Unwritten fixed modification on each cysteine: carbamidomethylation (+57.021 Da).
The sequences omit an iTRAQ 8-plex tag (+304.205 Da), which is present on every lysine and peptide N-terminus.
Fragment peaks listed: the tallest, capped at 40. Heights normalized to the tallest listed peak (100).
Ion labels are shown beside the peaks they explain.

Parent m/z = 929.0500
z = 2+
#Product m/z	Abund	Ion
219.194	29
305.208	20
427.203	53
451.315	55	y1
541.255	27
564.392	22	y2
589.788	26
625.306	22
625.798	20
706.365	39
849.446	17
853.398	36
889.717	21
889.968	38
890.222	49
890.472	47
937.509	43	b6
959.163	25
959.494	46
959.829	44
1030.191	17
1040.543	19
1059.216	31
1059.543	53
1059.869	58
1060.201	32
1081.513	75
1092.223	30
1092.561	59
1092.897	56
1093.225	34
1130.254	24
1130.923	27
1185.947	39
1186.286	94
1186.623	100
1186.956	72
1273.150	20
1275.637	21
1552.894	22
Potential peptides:
- DLDAAFVSAVLK (0.70)
- none of these (0.30)
Neutral mass: 1856.085 Da

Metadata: The sample under study is from Phaeodactylum tricornutum. The peptides come from proteins digested with trypsin. Data were collected on LTQ Orbitrap Velos.